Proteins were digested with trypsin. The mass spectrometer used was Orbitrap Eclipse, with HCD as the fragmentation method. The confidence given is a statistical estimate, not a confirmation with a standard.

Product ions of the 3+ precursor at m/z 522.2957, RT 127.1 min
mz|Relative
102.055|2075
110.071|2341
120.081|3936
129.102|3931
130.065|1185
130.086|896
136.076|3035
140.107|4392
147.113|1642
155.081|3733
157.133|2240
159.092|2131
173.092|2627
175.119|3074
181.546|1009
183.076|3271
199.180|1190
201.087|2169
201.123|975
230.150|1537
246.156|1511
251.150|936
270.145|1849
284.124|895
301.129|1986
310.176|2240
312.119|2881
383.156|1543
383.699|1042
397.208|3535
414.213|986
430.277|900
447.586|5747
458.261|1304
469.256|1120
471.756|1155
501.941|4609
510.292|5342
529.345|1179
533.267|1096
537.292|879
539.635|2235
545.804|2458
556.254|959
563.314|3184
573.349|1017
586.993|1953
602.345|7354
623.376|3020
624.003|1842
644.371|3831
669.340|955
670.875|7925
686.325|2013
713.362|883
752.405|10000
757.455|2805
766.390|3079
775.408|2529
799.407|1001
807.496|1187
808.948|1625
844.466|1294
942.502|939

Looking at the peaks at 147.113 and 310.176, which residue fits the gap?
It works out to 163.063, which fits tyrosine (Y) (residue mass 163.063).

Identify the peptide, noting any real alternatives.
TKIDWNK[Propionyl]ILSYK, 90%

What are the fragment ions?
y(1) (147.113) | y(2) (310.176) | y(3) (397.208) | y(4) (510.292) | y(5) (623.376) | y(6) (807.496) | b(2) (230.150) | b(4) (458.261) | b(7) (942.502) | b(7)(2+) (471.756) | y(1)-18 (129.102) | y(1)-17 (130.086) | y(8)-17(2+) (545.804) | immonium Y (136.076) | immonium W (159.092)

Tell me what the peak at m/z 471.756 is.
The annotation at m/z 471.756 is b(7)(2+), which stands for the first 7 residues (TKIDWNK), charge 2+.

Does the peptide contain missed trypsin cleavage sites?
Yes, 1; the enzyme did not cut after K2.

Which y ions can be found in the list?
y1, y2, y3, y4, y5 and y6.

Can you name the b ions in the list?
b2, b4 and b7.